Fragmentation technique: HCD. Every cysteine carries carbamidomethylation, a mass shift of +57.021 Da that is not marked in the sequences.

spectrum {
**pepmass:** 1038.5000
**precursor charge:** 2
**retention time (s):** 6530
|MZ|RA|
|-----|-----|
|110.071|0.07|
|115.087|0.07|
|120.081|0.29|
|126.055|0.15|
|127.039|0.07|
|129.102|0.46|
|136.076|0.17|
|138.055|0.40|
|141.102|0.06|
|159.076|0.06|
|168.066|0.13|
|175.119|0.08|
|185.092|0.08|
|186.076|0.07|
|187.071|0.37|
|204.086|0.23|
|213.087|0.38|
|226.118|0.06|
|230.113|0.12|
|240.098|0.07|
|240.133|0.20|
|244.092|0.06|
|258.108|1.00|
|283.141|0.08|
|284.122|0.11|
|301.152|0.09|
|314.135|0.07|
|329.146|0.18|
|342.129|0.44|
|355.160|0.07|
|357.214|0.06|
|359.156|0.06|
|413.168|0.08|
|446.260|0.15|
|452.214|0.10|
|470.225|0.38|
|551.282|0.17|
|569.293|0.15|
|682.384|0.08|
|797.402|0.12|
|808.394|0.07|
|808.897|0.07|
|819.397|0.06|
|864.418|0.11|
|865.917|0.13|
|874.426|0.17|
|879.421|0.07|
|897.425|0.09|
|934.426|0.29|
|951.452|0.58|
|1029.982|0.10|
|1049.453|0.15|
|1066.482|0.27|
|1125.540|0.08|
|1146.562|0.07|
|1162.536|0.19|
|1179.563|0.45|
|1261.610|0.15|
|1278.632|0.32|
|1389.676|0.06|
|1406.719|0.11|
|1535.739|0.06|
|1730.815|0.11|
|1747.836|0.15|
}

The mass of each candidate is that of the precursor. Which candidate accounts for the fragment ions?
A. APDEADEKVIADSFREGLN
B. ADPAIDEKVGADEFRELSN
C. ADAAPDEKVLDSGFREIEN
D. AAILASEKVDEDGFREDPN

The answer is C.

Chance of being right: 0.99
Peaks accounted for: imm(F) 120.081; a2 159.076; int PD-CO 185.092; b2 187.071; int PD 213.087; a3 230.113; b3-H2O 240.098; int AAP 240.133; y2-H2O 244.092; b3 258.108; int APD 284.122; a4 301.152; b4 329.146; int PDE 342.129; int DAAP 355.160; int EKV 357.214; int APDE 413.168; int PDEK 470.225; int PDEKV 569.293; y7 864.418; y15-NH3^2 865.917; y15^2 874.426; b9-H2O 879.421; b9 897.425; y8-NH3 934.426; y8 951.452; precursor-NH3^2 1029.982; y9-NH3 1049.453; y9 1066.482; b11 1125.540; y10-NH3 1162.536; y10 1179.563; y11-NH3 1261.610; y11 1278.632; y12 1406.719; y15-NH3 1730.815; y15 1747.836